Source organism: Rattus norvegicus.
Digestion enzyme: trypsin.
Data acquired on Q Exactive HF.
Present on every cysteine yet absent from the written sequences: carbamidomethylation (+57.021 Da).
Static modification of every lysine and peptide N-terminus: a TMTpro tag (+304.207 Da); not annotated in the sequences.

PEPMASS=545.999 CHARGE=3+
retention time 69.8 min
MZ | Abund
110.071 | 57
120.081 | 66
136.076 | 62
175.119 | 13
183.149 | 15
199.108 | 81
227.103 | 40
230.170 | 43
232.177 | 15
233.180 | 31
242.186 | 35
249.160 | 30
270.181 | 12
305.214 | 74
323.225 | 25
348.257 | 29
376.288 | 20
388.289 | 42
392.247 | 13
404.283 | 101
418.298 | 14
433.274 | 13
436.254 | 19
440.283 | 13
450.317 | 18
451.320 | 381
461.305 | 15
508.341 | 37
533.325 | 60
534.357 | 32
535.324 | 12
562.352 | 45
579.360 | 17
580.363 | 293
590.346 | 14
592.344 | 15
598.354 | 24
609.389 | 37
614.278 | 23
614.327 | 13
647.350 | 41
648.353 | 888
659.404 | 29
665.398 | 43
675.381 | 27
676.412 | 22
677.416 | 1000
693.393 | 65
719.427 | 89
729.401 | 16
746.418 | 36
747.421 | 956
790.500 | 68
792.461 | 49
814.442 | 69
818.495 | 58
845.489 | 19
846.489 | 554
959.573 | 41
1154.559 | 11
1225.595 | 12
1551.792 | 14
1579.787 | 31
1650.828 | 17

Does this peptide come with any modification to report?
The answer is no.

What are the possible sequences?
VEDVVLPEK
ID confidence: 0.99

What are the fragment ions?
- 451.320: y1
- 580.363: y2
- 677.416: y3
- 790.500: y4
- 404.283: b1
- 533.325: b2
- 648.353: b3
- 747.421: b4
- 846.489: b5
- 959.573: b6
- 562.352: y2-H2O
- 659.404: y3-H2O
- 376.288: a1
- 719.427: a4
- 818.495: p++
- 199.108: int. PE-CO
- 227.103: int. PE
- 305.214: cleaved tag

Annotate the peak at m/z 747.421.
m/z 747.421 is labelled b4, which refers to the first 4 residues (VEDV), charge 1+.

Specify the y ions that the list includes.
y1, y2, y3 and y4.

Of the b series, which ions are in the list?
b1, b2, b3, b4, b5 and b6.

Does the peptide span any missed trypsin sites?
None.